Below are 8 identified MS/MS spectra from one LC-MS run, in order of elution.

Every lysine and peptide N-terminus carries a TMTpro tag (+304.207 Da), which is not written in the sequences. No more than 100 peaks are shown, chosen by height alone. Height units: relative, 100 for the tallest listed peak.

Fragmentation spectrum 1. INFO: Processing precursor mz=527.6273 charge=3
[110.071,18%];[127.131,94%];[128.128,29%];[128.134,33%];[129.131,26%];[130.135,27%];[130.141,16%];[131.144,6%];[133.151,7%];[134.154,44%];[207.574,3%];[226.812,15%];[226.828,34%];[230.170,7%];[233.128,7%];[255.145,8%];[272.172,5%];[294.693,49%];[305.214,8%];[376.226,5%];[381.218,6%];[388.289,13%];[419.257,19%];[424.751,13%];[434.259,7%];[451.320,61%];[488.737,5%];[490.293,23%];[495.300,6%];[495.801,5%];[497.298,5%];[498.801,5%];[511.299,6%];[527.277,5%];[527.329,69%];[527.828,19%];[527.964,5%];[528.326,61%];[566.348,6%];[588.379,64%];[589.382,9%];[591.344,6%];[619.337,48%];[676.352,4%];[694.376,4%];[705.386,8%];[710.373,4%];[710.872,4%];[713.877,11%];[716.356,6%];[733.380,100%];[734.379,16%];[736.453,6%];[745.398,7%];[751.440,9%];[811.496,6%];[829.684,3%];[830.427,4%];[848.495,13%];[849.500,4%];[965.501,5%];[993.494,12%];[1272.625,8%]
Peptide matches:
* NAENPYHK [confident]
Elemental formula: C58[13C]14H111N15[15N]4O20
Calculated mass: 1579.8604 Da
Mass error: -0.2 ppm
Share of listed intensity explained: 68%
Bond coverage: 7 of 7
Neutral mass: 1579.860 Da
Residues the ladder does not order: none
Fragment matches: 451.320 y1, 588.379 y2, 294.693 y2 2+, 751.440 y3, 376.226 y3 2+, 848.495 y4, 424.751 y4 2+, 419.257 b1, 490.293 b2, 619.337 b3, 733.380 b4, 830.427 b5, 993.494 b6, 716.356 b4-NH3, 591.344 a3, 705.386 a4, 965.501 a6, 110.071 imm H, 305.214 intact tag, 127.131 reporter ion, 128.128 reporter ion, 128.134 reporter ion, 129.131 reporter ion, 130.135 reporter ion, 130.141 reporter ion, 131.144 reporter ion, 133.151 reporter ion, 134.154 reporter ion, 589.382 y2 isotope, 734.379 b4 isotope, 849.500 y4 isotope

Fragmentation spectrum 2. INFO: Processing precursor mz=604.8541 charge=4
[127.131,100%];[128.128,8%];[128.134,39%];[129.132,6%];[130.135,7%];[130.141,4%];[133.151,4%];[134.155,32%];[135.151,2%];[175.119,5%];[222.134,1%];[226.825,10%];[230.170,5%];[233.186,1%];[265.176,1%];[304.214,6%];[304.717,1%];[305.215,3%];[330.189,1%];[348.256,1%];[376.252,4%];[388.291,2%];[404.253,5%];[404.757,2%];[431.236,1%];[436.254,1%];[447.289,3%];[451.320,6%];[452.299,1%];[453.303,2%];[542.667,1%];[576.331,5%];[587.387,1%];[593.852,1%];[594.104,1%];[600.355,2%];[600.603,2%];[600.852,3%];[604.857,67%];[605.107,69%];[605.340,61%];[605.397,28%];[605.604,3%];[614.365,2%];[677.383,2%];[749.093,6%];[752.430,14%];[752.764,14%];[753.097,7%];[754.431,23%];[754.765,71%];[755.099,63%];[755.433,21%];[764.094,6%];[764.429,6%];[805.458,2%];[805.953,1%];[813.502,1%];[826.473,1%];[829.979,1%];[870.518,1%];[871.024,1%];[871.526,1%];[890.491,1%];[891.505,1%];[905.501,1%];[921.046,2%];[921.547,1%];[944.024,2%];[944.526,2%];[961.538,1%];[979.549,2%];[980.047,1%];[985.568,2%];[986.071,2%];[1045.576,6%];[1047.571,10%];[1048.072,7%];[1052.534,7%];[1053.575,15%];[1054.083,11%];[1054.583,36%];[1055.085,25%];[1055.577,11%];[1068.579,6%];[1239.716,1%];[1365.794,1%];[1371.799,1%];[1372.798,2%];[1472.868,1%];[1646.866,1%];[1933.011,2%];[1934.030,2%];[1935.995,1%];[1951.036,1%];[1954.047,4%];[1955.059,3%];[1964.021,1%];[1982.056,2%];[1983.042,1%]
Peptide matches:
* AAETNVAKSEAEKR [confident]
Elemental formula: C85[13C]21H181N23[15N]6O33
Calculated mass: 2415.3903 Da
Mass error: -1.3 ppm
Share of listed intensity explained: 44%
Bond coverage: 10 of 13
Neutral mass: 2415.387 Da
Residues the ladder does not order: K8-E10, A11-E12
Fragment matches: 175.119 y1, 304.214 y2 2+, 404.253 y4 2+, 813.502 y9 2+, 542.667 y9 3+, 870.518 y10 2+, 921.046 y11 2+, 614.365 y11 3+, 985.568 y12 2+, 376.252 b1, 447.289 b2, 576.331 b3, 677.383 b4, 890.491 b6, 961.538 b7, 805.458 b10 2+, 905.501 b12 2+, 348.256 a1, 600.355 prec-H2O 4+, 600.603 prec-NH3 4+, 604.857 prec 4+, 305.215 intact tag, 127.131 reporter ion, 128.128 reporter ion, 128.134 reporter ion, 129.132 reporter ion, 130.135 reporter ion, 130.141 reporter ion, 133.151 reporter ion, 134.155 reporter ion, 135.151 reporter ion, 304.717 y2 2+ isotope, 404.757 y4 2+ isotope, 600.852 prec-NH3 4+ isotope, 605.107 prec 4+ isotope, 805.953 b10 2+ isotope, 871.024 y10 2+ isotope, 871.526 y10 2+ 2nd isotope, 921.547 y11 2+ isotope, 986.071 y12 2+ isotope

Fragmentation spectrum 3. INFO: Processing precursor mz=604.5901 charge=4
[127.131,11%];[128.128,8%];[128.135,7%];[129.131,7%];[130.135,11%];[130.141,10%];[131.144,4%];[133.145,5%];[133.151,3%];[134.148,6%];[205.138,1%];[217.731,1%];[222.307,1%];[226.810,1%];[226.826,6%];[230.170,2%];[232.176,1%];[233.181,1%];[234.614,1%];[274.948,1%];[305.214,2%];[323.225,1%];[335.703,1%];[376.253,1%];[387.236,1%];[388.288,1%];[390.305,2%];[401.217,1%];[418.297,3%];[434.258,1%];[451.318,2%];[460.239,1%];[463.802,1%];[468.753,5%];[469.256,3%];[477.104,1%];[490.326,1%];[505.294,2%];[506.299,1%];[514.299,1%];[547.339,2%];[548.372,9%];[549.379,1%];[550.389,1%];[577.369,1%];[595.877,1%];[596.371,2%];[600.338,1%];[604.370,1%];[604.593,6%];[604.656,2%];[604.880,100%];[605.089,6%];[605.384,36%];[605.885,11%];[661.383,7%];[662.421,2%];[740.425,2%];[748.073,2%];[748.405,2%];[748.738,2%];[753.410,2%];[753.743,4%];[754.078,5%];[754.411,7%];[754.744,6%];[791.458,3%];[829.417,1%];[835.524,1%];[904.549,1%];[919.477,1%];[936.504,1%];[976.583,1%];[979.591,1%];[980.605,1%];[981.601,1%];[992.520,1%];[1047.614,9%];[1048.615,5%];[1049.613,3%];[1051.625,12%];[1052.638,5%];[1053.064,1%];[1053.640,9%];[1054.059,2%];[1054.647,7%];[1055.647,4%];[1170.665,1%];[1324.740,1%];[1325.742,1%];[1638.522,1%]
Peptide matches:
* EKITHFDHERIPER [probable]
Elemental formula: C95[13C]14H173N27[15N]4O30
Calculated mass: 2414.3316 Da
Mass error: -0.1 ppm
Share of listed intensity explained: 24%
Bond coverage: 6 of 13
Neutral mass: 2414.331 Da
Residues the ladder does not order: K2-I3, T4-D7, H8-E9, P12-R14
Fragment matches: 401.217 y3, 514.299 y4, 335.703 y5 2+, 936.504 y7, 468.753 y7 2+, 434.258 b1, 490.326 b3 2+, 740.425 b7 2+, 919.477 y7-NH3, 460.239 y7-NH3 2+, 600.338 prec-NH3 4+, 604.593 prec 4+, 305.214 intact tag, 127.131 reporter ion, 128.128 reporter ion, 128.135 reporter ion, 129.131 reporter ion, 130.135 reporter ion, 130.141 reporter ion, 131.144 reporter ion, 133.145 reporter ion, 133.151 reporter ion, 134.148 reporter ion, 469.256 y7 2+ isotope

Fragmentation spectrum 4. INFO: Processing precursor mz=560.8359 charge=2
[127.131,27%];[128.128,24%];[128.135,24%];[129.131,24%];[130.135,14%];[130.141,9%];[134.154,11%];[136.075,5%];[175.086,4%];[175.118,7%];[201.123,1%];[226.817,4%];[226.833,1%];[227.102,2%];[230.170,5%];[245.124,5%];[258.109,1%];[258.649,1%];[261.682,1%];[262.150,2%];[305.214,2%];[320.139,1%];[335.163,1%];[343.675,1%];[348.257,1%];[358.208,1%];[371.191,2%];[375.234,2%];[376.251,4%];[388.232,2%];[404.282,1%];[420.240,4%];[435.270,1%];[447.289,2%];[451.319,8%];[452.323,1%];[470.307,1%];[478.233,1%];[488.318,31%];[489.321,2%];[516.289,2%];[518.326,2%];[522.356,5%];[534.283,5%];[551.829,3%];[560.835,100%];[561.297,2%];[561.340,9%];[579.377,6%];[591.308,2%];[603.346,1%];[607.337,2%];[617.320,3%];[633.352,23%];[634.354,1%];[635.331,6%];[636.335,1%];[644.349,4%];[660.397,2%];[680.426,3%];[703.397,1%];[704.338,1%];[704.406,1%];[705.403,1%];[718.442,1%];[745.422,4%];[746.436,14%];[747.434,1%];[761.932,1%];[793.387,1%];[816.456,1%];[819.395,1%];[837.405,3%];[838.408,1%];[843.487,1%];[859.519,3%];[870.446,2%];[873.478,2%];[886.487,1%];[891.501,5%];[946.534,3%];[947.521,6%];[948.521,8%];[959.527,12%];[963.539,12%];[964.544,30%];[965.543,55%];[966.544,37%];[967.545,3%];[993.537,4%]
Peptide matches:
* AAADLISR [confident]
Elemental formula: C42[13C]7H86N12[15N]2O15
Calculated mass: 1119.6573 Da
Mass error: -0.0 ppm
Share of listed intensity explained: 57%
Bond coverage: 7 of 7
Neutral mass: 1119.657 Da
Residues the ladder does not order: none
Fragment matches: 175.118 y1, 262.150 y2, 375.234 y3, 488.318 y4, 603.346 y5, 745.422 y7, 376.251 b1, 447.289 b2, 518.326 b3, 633.352 b4, 746.436 b5, 859.519 b6, 245.124 y2-NH3, 358.208 y3-NH3, 470.307 y4-H2O, 348.257 a1, 718.442 a5, 551.829 prec-H2O 2+, 560.835 prec 2+, 258.109 internal AAD, 371.191 internal AADL, 305.214 intact tag, 127.131 reporter ion, 128.128 reporter ion, 128.135 reporter ion, 129.131 reporter ion, 130.135 reporter ion, 130.141 reporter ion, 134.154 reporter ion, 489.321 y4 isotope, 561.340 prec 2+ isotope, 634.354 b4 isotope, 747.434 b5 isotope

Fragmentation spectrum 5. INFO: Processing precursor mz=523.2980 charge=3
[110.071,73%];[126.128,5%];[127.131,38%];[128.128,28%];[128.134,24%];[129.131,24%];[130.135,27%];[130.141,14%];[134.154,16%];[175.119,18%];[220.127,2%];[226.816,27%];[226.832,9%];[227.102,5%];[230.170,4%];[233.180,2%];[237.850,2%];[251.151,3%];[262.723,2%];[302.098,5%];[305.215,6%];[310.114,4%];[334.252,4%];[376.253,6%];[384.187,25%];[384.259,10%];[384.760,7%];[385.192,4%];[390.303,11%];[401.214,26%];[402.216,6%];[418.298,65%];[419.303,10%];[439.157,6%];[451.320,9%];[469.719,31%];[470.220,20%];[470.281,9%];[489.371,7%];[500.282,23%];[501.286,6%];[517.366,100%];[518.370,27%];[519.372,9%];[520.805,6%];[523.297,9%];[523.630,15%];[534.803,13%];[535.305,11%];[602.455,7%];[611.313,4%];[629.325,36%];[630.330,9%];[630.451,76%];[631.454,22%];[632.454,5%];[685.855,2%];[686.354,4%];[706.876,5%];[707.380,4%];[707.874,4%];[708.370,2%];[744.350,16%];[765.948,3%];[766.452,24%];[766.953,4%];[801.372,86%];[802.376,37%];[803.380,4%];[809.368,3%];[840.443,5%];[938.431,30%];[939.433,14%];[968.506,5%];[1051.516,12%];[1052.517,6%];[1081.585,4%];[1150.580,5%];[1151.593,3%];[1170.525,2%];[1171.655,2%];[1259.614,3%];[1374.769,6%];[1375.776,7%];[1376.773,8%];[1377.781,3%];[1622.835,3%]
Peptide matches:
* LVLHGDEVPER [confident]
Elemental formula: C63[13C]7H115N17[15N]2O21
Calculated mass: 1566.8690 Da
Mass error: +2.0 ppm
Share of listed intensity explained: 86%
Bond coverage: 9 of 10
Neutral mass: 1566.872 Da
Residues the ladder does not order: P9-E10
Fragment matches: 175.119 y1, 401.214 y3, 500.282 y4, 629.325 y5, 744.350 y6, 801.372 y7, 938.431 y8, 469.719 y8 2+, 1051.516 y9, 1150.580 y10, 418.298 b1, 517.366 b2, 630.451 b3, 384.259 b4 2+, 470.281 b6 2+, 534.803 b7 2+, 384.187 y3-NH3, 611.313 y5-H2O, 390.303 a1, 489.371 a2, 602.455 a3, 523.297 prec 3+, 227.102 internal PE, 251.151 internal LH, 302.098 internal GDE, 310.114 internal HGD, 439.157 internal HGDE, 110.071 imm H, 305.215 intact tag, 126.128 reporter ion, 127.131 reporter ion, 128.128 reporter ion, 128.134 reporter ion, 129.131 reporter ion, 130.135 reporter ion, 130.141 reporter ion, 134.154 reporter ion, 384.760 b4 2+ isotope, 385.192 y3-NH3 isotope, 402.216 y3 isotope, 419.303 b1 isotope, 470.220 y8 2+ isotope, 501.286 y4 isotope, 518.370 b2 isotope, 519.372 b2 2nd isotope, 523.630 prec 3+ isotope, 535.305 b7 2+ isotope, 630.330 y5 isotope, 631.454 b3 isotope, 632.454 b3 2nd isotope, 802.376 y7 isotope, 803.380 y7 2nd isotope, 939.433 y8 isotope, 1052.517 y9 isotope, 1151.593 y10 isotope

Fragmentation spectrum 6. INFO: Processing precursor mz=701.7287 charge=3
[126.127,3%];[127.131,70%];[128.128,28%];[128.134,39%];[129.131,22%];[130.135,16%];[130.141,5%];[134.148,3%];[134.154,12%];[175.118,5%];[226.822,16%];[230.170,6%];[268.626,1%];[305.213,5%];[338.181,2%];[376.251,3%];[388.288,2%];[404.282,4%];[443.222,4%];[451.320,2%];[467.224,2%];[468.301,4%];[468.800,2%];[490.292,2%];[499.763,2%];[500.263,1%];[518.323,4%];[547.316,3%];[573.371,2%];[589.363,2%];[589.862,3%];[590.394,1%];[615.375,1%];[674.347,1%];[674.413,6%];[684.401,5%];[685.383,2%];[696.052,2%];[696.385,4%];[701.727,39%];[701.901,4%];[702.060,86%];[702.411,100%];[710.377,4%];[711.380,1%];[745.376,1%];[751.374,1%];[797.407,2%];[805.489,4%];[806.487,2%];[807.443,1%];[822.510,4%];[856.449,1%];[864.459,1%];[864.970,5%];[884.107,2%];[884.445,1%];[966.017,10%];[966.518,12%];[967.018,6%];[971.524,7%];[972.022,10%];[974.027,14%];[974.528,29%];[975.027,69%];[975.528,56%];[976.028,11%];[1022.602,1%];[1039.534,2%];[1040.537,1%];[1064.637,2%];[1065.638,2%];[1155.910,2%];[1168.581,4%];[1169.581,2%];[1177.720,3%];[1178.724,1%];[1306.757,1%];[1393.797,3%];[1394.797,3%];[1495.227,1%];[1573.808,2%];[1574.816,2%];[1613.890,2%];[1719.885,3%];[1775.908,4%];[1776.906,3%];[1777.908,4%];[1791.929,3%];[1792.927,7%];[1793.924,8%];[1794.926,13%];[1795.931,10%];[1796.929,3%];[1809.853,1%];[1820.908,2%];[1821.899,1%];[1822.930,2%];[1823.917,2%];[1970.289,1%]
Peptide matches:
* ANGYSELEISQKR [confident]
Elemental formula: C79[13C]14H153N21[15N]4O29
Calculated mass: 2102.1617 Da
Mass error: +1.2 ppm
Share of listed intensity explained: 46%
Bond coverage: 10 of 12
Neutral mass: 2102.164 Da
Residues the ladder does not order: S10-K12
Fragment matches: 175.118 y1, 822.510 y4, 468.301 y5 2+, 1064.637 y6, 1177.720 y7, 589.363 y7 2+, 1306.757 y8, 1393.797 y9, 1613.890 y11, 807.443 y11 2+, 864.459 y12 2+, 376.251 b1, 490.292 b2, 547.316 b3, 710.377 b4, 797.407 b5, 1039.534 b7, 1168.581 b8, 590.394 y2-NH3, 805.489 y4-NH3, 696.052 prec-NH3 3+, 701.727 prec 3+, 305.213 intact tag, 126.127 reporter ion, 127.131 reporter ion, 128.128 reporter ion, 128.134 reporter ion, 129.131 reporter ion, 130.135 reporter ion, 130.141 reporter ion, 134.148 reporter ion, 134.154 reporter ion, 468.800 y5 2+ isotope, 696.385 prec-NH3 3+ isotope, 702.060 prec 3+ isotope, 711.380 b4 isotope, 806.487 y4-NH3 isotope, 1040.537 b7 isotope, 1065.638 y6 isotope, 1169.581 b8 isotope, 1178.724 y7 isotope, 1394.797 y9 isotope

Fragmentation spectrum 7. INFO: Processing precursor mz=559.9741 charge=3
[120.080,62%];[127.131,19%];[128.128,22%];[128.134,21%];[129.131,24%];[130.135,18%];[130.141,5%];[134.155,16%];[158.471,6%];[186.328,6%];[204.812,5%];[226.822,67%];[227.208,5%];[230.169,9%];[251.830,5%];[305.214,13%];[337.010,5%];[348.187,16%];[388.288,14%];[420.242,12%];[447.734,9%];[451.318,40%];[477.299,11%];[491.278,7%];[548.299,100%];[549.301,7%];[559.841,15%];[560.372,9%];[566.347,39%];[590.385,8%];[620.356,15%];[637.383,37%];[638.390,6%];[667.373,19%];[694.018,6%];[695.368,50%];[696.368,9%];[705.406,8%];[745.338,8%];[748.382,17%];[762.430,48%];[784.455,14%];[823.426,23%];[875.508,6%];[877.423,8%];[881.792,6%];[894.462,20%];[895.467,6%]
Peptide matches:
* DAGFQAFADK [confident]
Elemental formula: C64[13C]14H118N14[15N]4O22
Calculated mass: 1676.9019 Da
Mass error: -0.9 ppm
Share of listed intensity explained: 67%
Bond coverage: 9 of 9
Neutral mass: 1676.900 Da
Residues the ladder does not order: none
Fragment matches: 451.318 y1, 566.347 y2, 637.383 y3, 784.455 y4, 420.242 b1, 491.278 b2, 548.299 b3, 695.368 b4, 823.426 b5, 894.462 b6, 620.356 y3-NH3, 667.373 a4, 120.080 imm F, 305.214 intact tag, 127.131 reporter ion, 128.128 reporter ion, 128.134 reporter ion, 129.131 reporter ion, 130.135 reporter ion, 130.141 reporter ion, 134.155 reporter ion, 549.301 b3 isotope, 638.390 y3 isotope, 696.368 b4 isotope, 895.467 b6 isotope

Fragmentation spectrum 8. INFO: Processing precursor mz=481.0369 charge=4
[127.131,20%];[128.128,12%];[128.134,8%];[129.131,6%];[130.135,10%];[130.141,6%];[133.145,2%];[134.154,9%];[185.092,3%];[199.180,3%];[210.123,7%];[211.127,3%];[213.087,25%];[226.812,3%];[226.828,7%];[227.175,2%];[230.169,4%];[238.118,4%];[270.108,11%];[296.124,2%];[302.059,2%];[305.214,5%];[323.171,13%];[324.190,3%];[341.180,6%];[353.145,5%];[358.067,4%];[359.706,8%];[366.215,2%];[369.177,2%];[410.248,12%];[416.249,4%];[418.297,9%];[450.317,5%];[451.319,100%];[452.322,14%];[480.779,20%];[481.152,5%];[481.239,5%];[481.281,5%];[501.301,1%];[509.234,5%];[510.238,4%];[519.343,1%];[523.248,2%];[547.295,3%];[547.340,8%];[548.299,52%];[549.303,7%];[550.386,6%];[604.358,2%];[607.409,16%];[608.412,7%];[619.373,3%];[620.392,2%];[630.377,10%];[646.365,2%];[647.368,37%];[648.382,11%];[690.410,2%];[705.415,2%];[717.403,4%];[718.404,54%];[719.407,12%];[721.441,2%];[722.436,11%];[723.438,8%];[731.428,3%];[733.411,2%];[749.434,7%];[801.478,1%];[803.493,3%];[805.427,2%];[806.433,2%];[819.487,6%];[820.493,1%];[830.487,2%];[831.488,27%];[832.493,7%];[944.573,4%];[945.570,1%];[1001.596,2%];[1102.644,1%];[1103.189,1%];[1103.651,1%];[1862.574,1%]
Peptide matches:
* GADVALIGTPDGVK [confident]
Elemental formula: C73[13C]14H147N17[15N]4O26
Calculated mass: 1920.1177 Da
Mass error: +0.4 ppm
Share of listed intensity explained: 72%
Bond coverage: 11 of 13
Neutral mass: 1920.118 Da
Residues the ladder does not order: G1-D3
Fragment matches: 451.319 y1, 550.386 y2, 607.409 y3, 722.436 y4, 819.487 y5, 410.248 y5 2+, 548.299 b3, 647.368 b4, 718.404 b5, 831.488 b6, 944.573 b7, 1001.596 b8, 1102.644 b9, 705.415 y4-NH3, 801.478 y5-H2O, 619.373 a4, 690.410 a5, 803.493 a6, 185.092 internal PD-CO, 199.180 internal LI-CO, 213.087 internal PD, 227.175 internal LI, 270.108 internal PDG, 369.177 internal PDGV, 305.214 intact tag, 127.131 reporter ion, 128.128 reporter ion, 128.134 reporter ion, 129.131 reporter ion, 130.135 reporter ion, 130.141 reporter ion, 133.145 reporter ion, 134.154 reporter ion, 452.322 y1 isotope, 549.303 b3 isotope, 608.412 y3 isotope, 719.407 b5 isotope, 723.438 y4 isotope, 820.493 y5 isotope, 832.493 b6 isotope, 945.570 b7 isotope, 1103.651 b9 isotope

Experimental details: The enzyme used for digestion was trypsin. For these measurements the instrument was Orbitrap Fusion Lumos.